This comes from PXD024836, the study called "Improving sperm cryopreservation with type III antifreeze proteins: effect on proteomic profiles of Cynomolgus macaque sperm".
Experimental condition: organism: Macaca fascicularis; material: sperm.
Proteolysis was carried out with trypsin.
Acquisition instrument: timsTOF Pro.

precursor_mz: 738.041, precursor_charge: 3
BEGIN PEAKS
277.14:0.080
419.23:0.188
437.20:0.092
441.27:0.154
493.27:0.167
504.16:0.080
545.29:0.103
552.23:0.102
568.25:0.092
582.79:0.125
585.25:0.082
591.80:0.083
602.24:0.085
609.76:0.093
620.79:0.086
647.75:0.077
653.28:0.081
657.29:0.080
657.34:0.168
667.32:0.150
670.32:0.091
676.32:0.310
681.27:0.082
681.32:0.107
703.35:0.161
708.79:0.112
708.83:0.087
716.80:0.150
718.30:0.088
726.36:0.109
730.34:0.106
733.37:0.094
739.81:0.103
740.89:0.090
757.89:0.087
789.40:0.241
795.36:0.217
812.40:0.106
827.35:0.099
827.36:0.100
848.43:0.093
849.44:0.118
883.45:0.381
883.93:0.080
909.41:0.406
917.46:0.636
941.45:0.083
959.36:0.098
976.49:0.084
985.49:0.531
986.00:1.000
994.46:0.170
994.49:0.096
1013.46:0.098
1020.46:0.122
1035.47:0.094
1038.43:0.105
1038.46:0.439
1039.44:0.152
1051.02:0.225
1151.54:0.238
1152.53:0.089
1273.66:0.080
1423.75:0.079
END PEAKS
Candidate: LEGFAN(deam)GHLEILGAINDGDKK, medium
Assignments: 676.32 [y6], 789.40 [y7], 917.46 [y9], 883.45 [y17²⁺], 985.49 [y19²⁺], 657.34 [y19³⁺], 827.36 [b8], 591.80 [b11²⁺], 976.49 [y19-H2O²⁺], 582.79 [b11-H2O²⁺], 703.35 [b14-H2O²⁺], 493.27 [int HLEI], 986.00 [y19²⁺ iso1]